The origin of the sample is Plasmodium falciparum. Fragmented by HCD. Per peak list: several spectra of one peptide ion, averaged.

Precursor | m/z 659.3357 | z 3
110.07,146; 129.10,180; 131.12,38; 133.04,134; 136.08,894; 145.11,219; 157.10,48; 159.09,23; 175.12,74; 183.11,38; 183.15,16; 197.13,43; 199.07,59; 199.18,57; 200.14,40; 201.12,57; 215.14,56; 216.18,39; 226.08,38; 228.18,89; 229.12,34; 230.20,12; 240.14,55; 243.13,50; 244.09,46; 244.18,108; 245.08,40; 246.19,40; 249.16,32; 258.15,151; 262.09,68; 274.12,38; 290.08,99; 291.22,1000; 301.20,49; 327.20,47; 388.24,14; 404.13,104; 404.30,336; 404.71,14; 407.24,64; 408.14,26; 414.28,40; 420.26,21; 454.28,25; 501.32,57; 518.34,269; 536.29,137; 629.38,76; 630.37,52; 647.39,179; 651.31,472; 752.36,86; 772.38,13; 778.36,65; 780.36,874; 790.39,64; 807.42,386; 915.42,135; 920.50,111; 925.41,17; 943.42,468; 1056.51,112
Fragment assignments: y1 at 291.22, y2 at 404.30, y3 at 518.34, y4 at 647.39, y5 at 807.42, y6 at 920.50, b1 at 244.18, b2 at 407.24, b3 at 536.29, b4 at 651.31, b5 at 780.36, b6 at 943.42, b7 at 1056.51, y3-NH3 at 501.32, y4-H2O at 629.38, y5-NH3 at 790.39, b6-H2O at 925.41, a1 at 216.18, a5 at 752.36, a6 at 915.42, int(EN-H2O) at 226.08, int(EN) at 244.09, int(ED) at 245.08, int(C(cam)E-CO) at 262.09, int(IC(cam)) at 274.12, int(C(cam)E) at 290.08, int(C(cam)EN) at 404.13, int(YED) at 408.14, imm(C(cam)) at 133.04, imm(Y) at 136.08, whole tag at 145.11
Peptide call: (itraq4)-VYEDEYLIC(cam)ENLK(itraq4) [0.99]
Mods: an iTRAQ 4-plex tag on the N-terminus, carbamidomethylation on C9 and an iTRAQ 4-plex tag on K13
Elemental formula: C83[13C]6H138N18[15N]2O28S
Theoretical neutral mass: 1974.9852 Da
Intensity explained: 80%
Order not shown by the fragments: none